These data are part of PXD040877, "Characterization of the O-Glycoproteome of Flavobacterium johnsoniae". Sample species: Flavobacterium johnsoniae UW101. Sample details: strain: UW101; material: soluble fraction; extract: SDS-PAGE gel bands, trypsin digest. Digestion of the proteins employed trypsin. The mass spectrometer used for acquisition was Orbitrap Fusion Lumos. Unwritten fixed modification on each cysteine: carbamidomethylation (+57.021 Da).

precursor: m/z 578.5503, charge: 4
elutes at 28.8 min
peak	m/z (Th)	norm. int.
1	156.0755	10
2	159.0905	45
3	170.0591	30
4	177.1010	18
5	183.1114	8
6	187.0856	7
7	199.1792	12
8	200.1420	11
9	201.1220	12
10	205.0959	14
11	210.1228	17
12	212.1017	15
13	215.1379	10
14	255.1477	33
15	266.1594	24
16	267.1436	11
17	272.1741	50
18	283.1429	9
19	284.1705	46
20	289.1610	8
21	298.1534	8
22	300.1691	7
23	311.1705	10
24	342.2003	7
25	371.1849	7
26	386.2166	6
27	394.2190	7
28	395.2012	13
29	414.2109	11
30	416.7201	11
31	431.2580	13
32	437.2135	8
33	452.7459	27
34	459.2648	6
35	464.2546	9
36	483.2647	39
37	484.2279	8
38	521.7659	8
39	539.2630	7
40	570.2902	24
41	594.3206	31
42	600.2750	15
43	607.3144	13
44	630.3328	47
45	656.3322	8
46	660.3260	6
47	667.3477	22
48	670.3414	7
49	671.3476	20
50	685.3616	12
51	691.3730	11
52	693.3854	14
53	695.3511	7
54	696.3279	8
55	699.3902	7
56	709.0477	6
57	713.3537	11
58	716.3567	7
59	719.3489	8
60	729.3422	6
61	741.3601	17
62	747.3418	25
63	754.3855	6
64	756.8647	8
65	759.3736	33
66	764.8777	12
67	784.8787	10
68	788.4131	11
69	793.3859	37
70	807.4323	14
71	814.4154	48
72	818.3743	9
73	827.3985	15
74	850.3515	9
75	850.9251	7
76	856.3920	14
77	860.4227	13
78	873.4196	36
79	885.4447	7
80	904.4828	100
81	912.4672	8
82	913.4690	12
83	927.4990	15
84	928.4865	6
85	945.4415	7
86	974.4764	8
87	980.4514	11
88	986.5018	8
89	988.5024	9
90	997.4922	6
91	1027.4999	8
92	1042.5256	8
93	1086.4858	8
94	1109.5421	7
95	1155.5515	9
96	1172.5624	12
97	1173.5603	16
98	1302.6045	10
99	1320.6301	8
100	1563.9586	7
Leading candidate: WILEGHKNDWKPNVYGQVK [very strong, 99%]
Molecular formula: C108H159N29O28 | Precursor mass error: -8.1 ppm | Backbone bonds with an ion: 10 of 18 | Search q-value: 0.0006 | Species: Flavobacterium johnsoniae
Peak annotations:
ion	m/z
y4	431.26
y5	594.32
y6	693.39
y7	807.43
y8	904.48
y8 2+	452.75
y11 2+	667.35
y13 2+	788.41
y15 2+	885.44
y17 3+	671.35
y18 3+	709.05
b2	300.17
b11-H2O 2+	695.35
b14-NH3 2+	850.93
a2	272.17
int(PNV)	311.17
int(LEGH)	437.21
imm(W)	159.09